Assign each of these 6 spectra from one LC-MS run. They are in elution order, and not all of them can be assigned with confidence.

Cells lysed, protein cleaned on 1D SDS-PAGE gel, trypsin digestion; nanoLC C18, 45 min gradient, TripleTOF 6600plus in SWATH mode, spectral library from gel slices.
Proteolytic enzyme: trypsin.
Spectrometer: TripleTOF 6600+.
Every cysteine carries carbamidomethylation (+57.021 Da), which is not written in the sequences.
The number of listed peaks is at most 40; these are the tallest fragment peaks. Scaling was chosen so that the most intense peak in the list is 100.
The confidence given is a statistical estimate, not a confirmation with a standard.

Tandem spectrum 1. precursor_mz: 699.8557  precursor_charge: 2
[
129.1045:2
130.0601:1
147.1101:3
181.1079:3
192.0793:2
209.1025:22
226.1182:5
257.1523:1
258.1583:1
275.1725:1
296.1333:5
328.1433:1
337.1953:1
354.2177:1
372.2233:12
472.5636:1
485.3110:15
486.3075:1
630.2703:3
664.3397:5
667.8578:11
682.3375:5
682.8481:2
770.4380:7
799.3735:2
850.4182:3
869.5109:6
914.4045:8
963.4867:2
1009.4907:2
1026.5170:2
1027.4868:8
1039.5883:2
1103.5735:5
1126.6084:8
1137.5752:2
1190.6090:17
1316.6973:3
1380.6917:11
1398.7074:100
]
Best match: AHSSM[+15.9949]VGLDLPQK (0.99)
Theoretical neutral mass: 1397.6973 Da | Precursor error: -0.3 ppm | Residues whose order the peaks leave open: S4-M5, G7-L8
Fragment matches: 147.11 -> y1 | 181.11 -> a2 | 209.10 -> b2 | 226.12 -> int PQ | 275.17 -> y2 | 296.13 -> b3 | 372.22 -> y3 | 485.31 -> y4 | 664.34 -> y12++ | 667.86 -> parent-CH4SO++ | 770.44 -> y7 | 799.37 -> b8 | 869.51 -> y8 | 914.40 -> b9 | 963.49 -> b10-CH4SO | 1009.49 -> b10-H2O | 1027.49 -> b10 | 1103.57 -> y10 | 1126.61 -> y11-CH4SO | 1190.61 -> y11 | 1398.71 -> parent

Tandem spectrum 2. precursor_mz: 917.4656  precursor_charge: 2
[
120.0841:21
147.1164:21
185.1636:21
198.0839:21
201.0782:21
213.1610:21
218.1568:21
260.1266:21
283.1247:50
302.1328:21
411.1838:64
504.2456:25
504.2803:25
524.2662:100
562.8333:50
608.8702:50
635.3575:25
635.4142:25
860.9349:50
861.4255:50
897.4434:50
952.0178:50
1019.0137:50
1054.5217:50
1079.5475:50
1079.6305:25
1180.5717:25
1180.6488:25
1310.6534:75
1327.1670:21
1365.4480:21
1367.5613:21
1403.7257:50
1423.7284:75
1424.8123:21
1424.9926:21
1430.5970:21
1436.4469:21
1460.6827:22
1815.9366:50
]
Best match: LCHLMDNINQGLLHR (0.60); or other (0.40)
Fragment matches: 411.18 -> b3 | 524.27 -> b4 | 860.93 -> y14++ | 1310.65 -> y11 | 1423.73 -> y12

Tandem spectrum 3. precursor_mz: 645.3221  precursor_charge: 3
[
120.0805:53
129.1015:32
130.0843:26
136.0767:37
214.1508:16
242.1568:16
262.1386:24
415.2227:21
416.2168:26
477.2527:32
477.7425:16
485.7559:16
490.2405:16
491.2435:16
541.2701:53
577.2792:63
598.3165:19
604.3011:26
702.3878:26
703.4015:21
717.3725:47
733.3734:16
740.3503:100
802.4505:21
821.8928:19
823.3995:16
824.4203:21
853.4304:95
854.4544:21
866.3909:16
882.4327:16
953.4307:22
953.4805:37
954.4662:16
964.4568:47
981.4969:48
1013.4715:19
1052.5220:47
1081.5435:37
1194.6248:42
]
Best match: KRFDTSFAQLYSDLDK (0.90)
Theoretical neutral mass: 1932.9581 Da | Precursor error: -7.1 ppm | Residues whose order the peaks leave open: K1-F7, S12-L14, D15-K16
Fragment matches: 120.08 -> Imm-F | 129.10 -> y1-H2O | 130.08 -> y1-NH3 | 136.08 -> Imm-Y | 262.14 -> y2 | 477.25 -> b8++ | 491.24 -> y8++ | 541.27 -> b9++ | 577.28 -> y5 | 717.37 -> b6-H2O | 740.35 -> y6 | 853.43 -> y7 | 854.45 -> a7 | 882.43 -> b7 | 953.48 -> b8 | 964.46 -> y8-NH3 | 981.50 -> y8 | 1052.52 -> y9 | 1081.54 -> b9 | 1194.62 -> b10

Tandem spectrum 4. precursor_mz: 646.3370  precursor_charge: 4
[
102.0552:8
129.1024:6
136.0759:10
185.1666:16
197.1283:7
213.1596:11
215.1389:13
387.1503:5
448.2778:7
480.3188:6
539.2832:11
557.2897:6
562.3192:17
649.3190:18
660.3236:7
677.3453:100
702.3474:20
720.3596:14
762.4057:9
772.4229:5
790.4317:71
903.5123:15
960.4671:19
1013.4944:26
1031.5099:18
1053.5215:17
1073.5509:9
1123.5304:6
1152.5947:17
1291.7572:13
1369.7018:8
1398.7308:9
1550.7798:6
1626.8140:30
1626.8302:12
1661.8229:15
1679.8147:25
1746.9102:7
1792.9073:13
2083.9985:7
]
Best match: EIGKEYPDVKLDYELLDNTSLK (0.90)
Theoretical neutral mass: 2581.3163 Da | Precursor error: +1.0 ppm | Residues whose order the peaks leave open: E1-E5, P7-V9, K10-Y13, T19-K22
Fragment matches: 102.06 -> a1 | 129.10 -> y1-H2O | 136.08 -> Imm-Y | 215.14 -> a2 | 448.28 -> y4 | 539.28 -> b5-H2O | 557.29 -> b5 | 562.32 -> y5 | 660.32 -> y6-NH3 | 677.35 -> y6 | 702.35 -> b6-H2O | 720.36 -> b6 | 772.42 -> y7-H2O | 790.43 -> y7 | 903.51 -> y8 | 1013.49 -> b9-H2O | 1031.51 -> b9 | 1369.70 -> b12-H2O | 1550.78 -> b13 | 1661.82 -> b14-H2O | 1679.81 -> b14 | 1792.91 -> b15
Looks chimeric with: VIITAPSSDAPMFVVGVNEDKYTK (4+, m/z 646.09): 213.16 -> b2 | 1053.52 -> y9 | 1152.59 -> y10 | 1398.73 -> y12 | 1626.81 -> y14 | 2084.00 -> y19

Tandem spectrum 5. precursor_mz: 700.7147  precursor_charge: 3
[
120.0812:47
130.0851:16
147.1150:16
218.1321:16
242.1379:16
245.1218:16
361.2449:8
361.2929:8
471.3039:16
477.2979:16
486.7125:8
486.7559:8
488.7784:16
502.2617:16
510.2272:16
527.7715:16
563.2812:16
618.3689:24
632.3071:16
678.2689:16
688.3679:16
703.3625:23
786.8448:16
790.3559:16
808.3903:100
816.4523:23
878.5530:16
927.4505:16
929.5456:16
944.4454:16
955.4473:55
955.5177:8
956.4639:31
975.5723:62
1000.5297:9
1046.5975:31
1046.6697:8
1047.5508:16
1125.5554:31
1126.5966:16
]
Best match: IHVDGASGAFVAPFLFPNLK (0.90)
Theoretical neutral mass: 2099.1204 Da | Precursor error: +0.9 ppm | Residues whose order the peaks leave open: I1-A9, P13-L15, F16-L19
Fragment matches: 120.08 -> Imm-F | 130.09 -> y1-NH3 | 147.12 -> y1 | 527.77 -> b11++ | 563.28 -> b12++ | 618.37 -> y5 | 808.39 -> b9 | 955.45 -> b10 | 975.57 -> y8 | 1046.60 -> y9 | 1125.56 -> b12

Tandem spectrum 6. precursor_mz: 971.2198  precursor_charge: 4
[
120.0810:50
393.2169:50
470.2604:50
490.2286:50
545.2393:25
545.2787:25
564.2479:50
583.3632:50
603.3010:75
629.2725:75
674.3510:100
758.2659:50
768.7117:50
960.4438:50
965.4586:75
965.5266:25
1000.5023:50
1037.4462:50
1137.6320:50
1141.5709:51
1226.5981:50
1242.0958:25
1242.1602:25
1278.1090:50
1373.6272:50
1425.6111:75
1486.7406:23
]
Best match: GLVEALCSAVASVATGPAPSTLDDPEFNFYQALEGER (0.90)
Theoretical neutral mass: 3880.8465 Da | Precursor error: +0.9 ppm | Residues whose order the peaks leave open: G1-A5, L6-V10, A11-G16, P17-E26, N28-F29, Y30-Q31, E34-R37
Fragment matches: 120.08 -> Imm-F | 470.26 -> b5 | 490.23 -> y4 | 603.30 -> y5 | 629.27 -> int PSTLDD | 674.35 -> y6 | 965.46 -> y8 | 1000.50 -> b10 | 1226.60 -> y10 | 1373.63 -> y11 | 1486.74 -> b16